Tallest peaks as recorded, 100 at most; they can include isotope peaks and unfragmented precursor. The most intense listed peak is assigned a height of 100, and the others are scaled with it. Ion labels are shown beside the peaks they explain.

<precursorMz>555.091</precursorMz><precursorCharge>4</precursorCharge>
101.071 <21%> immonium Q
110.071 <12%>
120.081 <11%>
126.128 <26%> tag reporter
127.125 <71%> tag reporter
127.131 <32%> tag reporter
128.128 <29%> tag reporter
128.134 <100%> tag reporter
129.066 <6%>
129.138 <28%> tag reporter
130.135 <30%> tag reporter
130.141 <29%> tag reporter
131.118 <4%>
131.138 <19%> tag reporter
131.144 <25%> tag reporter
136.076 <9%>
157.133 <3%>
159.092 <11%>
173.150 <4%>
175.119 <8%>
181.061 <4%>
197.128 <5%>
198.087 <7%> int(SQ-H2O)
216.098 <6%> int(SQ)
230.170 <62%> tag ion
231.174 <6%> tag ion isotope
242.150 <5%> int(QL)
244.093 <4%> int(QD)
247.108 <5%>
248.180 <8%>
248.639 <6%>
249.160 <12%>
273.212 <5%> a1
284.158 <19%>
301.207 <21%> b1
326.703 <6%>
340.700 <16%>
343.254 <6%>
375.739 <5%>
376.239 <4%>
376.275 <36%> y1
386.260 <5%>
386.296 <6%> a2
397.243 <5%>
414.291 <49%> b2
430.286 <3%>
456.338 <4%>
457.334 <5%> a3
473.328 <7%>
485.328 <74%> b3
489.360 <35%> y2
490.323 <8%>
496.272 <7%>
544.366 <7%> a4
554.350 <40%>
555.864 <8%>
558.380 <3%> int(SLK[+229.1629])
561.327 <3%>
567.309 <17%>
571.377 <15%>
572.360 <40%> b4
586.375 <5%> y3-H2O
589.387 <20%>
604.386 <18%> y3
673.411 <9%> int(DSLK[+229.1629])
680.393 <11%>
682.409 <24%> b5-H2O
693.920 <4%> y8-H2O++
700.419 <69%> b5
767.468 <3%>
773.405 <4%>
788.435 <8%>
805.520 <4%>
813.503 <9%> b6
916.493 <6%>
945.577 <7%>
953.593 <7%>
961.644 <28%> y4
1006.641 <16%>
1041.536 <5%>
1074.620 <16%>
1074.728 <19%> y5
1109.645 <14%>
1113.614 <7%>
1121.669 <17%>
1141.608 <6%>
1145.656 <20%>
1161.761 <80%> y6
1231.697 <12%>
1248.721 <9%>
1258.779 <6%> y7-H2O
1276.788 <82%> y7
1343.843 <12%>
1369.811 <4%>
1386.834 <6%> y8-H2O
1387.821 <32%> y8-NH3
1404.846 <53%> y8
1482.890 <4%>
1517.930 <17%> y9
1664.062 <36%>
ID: [+229.1629]-ALASQLQDSLK[+229.1629]DLK[+229.1629]
ID confidence: near certain
Mods: a TMT 6/10/11-plex tag on the N-terminus, a TMT 6/10/11-plex tag on K11 and a TMT 6/10/11-plex tag on K14
Calculated mass: 2216.3349 Da
Bond coverage: 13 of 13
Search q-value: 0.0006
From protein: Vinculin (VCL, P18206)
Protein positions: 571-584
Protein's organism: Homo sapiens
Measured neutral mass: 2216.335 Da

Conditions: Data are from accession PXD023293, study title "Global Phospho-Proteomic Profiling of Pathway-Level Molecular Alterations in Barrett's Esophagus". Biological source: Homo sapiens. Conditions of this sample: material: esophageal biopsy; multiplexed: Barrett's esophagus, paired adjacent normal and non-Barrett's control biopsies. Digestion of the proteins employed trypsin. What were the spectra measured on? Q Exactive HF-X. Charge deconvolution was applied to those fragments whose charge was readable.